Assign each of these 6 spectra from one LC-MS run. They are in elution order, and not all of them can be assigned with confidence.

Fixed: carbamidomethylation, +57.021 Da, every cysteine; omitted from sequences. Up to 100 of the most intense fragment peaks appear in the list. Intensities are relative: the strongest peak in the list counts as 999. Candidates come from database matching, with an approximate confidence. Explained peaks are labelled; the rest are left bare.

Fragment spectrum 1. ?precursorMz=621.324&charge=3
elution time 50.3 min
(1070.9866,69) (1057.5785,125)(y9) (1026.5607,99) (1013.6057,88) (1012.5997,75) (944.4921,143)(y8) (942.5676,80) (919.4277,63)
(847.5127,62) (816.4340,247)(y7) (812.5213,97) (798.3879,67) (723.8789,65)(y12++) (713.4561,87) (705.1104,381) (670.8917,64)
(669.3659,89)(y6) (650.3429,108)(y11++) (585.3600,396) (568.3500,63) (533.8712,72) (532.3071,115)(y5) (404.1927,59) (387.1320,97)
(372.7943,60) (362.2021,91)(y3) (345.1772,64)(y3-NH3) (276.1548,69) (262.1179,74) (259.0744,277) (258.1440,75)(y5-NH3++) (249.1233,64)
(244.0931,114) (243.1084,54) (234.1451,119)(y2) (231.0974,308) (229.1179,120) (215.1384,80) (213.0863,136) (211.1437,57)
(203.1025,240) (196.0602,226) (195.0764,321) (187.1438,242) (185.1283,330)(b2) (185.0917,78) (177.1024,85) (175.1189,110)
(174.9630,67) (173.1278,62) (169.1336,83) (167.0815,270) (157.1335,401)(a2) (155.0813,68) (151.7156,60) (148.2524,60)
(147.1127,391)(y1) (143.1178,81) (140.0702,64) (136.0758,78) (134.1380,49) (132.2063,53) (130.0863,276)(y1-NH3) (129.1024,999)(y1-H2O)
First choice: IATEFNQLQFHAVQSK via the M+1 peak
Est. probability: 0.90
Other contenders: none
Residues whose order the peaks leave open: I1-A2, T3-E4, N6-Q7, A12-V13

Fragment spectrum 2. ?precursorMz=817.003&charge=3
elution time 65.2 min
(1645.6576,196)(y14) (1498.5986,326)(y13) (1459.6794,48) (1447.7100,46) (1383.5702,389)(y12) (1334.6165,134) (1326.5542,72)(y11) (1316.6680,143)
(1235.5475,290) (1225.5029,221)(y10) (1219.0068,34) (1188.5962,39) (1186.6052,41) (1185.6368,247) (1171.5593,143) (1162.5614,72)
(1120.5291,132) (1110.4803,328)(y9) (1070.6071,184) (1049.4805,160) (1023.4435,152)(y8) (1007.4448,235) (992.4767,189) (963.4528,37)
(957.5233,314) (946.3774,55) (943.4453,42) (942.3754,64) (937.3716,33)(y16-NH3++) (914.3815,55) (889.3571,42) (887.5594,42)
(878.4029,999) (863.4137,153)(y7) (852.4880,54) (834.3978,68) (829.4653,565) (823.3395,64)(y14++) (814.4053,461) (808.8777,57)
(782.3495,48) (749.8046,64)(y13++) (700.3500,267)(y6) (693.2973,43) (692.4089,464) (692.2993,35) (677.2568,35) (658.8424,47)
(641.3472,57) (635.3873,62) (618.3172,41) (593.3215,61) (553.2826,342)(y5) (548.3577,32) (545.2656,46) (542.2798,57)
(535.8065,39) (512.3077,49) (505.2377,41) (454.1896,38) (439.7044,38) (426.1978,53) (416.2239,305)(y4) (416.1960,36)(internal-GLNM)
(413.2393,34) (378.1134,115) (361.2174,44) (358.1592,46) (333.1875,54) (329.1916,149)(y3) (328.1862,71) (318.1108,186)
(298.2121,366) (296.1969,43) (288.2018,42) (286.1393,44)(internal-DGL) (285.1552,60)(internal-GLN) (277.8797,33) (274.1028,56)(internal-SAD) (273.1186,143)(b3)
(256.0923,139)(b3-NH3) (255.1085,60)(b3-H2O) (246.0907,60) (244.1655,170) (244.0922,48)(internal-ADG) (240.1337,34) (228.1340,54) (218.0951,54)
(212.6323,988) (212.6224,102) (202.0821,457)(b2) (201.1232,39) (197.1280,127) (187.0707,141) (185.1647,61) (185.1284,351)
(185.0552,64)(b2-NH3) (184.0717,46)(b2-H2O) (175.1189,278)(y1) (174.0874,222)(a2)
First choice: NSADGLNMFDGTDSCYFHSGPR via the M+1 peak
Est. probability: 0.55
Other contenders: NSADGLN(deam)MFDGTDSCYFHSGPR (prob. 0.35)
Either deamidation, or the instrument picked a heavier isotope.

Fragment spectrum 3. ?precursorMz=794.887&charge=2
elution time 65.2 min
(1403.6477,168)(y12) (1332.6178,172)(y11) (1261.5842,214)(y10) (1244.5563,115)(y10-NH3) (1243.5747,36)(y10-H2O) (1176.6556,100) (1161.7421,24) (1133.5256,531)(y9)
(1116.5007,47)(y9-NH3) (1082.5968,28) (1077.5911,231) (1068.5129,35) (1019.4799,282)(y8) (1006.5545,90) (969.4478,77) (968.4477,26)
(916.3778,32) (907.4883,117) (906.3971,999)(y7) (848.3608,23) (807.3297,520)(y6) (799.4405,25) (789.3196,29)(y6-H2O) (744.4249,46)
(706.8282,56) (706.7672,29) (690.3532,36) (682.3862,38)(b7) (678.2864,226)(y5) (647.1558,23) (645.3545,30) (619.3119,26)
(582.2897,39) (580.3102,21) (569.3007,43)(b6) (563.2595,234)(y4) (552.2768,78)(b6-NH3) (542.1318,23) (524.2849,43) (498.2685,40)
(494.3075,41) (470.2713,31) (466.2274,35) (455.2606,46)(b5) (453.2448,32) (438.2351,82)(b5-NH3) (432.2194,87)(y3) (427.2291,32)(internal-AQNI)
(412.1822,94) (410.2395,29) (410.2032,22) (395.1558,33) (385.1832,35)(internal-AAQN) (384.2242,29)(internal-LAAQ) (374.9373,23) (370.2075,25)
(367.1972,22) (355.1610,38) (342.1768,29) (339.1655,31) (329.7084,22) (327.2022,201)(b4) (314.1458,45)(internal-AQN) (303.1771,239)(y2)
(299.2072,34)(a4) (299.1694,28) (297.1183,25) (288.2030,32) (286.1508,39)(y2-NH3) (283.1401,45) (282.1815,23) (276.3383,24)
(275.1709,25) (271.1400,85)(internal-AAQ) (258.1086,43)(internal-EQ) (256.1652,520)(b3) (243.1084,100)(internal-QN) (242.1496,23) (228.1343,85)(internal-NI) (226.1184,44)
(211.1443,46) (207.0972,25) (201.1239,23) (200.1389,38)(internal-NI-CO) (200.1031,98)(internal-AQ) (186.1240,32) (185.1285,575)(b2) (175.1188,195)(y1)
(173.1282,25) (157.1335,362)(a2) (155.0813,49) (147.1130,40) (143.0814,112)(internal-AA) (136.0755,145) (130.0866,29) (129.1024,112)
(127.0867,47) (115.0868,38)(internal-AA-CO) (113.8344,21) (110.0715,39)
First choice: ALAAQNIVEDMEQR via the M+1 peak
Est. probability: 0.90
Other contenders: none
Residues whose order the peaks leave open: A1-L2

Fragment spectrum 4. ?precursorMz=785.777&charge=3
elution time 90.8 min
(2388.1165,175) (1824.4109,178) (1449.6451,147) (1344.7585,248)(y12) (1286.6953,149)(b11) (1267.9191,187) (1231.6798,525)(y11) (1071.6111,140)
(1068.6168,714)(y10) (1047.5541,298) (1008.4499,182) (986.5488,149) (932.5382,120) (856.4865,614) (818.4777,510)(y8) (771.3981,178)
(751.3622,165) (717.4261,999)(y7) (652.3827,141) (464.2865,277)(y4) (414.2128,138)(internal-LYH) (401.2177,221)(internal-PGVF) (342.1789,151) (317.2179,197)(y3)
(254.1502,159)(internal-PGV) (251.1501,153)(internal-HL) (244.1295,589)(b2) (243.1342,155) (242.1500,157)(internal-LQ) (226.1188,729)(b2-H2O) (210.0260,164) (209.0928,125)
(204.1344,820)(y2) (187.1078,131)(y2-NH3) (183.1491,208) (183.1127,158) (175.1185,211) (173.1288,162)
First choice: DKNALQNIILYHLTPGVFIGK via the M+1 peak
Est. probability: 0.70
Other contenders: DKN(deam)ALQNIILYHLTPGVFIGK (prob. 0.10); DKNALQN(deam)IILYHLTPGVFIGK (prob. 0.05); something else (prob. 0.15)

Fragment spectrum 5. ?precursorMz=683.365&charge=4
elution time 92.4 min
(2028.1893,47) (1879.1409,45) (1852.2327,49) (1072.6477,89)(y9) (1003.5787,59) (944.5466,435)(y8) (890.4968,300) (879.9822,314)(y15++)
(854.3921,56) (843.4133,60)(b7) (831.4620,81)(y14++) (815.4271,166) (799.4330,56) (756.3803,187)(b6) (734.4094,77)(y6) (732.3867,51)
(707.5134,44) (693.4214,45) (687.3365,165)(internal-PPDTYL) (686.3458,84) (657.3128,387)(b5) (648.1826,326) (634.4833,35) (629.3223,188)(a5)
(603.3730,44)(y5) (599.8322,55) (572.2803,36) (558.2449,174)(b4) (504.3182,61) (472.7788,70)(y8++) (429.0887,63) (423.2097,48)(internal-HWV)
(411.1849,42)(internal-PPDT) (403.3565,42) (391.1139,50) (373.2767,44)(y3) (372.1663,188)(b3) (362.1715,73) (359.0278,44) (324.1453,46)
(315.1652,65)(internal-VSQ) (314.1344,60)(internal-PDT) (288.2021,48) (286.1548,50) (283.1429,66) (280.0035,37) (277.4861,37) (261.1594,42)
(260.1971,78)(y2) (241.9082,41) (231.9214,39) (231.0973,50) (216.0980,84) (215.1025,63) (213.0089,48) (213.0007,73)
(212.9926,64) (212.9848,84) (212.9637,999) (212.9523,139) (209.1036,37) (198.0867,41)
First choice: YAHWVVSQPPDTYLKPLMTELLK via the M+1 peak
Est. probability: 0.90
Other contenders: none
Residues whose order the peaks leave open: Y1-H3, P10-L14, P16-L17, T19-E20, L22-K23

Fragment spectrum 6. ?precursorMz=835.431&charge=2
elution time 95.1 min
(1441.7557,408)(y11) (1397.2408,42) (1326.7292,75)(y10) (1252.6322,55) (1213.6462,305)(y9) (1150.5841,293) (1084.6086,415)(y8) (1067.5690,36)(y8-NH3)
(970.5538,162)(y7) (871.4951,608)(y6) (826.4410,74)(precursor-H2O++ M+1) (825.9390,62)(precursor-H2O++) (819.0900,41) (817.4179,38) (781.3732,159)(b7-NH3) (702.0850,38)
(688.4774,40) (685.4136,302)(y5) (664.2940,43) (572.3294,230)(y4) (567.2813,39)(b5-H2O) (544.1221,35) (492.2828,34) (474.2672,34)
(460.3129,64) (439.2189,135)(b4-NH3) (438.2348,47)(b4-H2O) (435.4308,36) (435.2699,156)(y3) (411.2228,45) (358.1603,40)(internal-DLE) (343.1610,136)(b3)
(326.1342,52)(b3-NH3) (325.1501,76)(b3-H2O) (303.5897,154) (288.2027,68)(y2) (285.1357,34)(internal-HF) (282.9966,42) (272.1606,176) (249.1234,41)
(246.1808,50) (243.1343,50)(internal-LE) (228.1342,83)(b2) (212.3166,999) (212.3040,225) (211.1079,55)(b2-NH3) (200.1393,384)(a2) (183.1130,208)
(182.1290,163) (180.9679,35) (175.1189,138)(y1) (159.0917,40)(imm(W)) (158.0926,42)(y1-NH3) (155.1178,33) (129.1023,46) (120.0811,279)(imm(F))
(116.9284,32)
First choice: QVDLENVWLHFIR via the M+1 peak
Est. probability: 0.90
Other contenders: none
Residues whose order the peaks leave open: Q1-V2

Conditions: The sample material stems from Homo sapiens. Recorded for this sample: strain: primary adipose-derived stem cells; medium: StemPro E8 serum- and albumin-free medium; time: 24 h preconditioning; method: nanoUPLC C18 reversed phase, Q Exactive Plus, positive mode, label-free. Peptides were produced with trypsin as the protease. Fragmentation | HCD.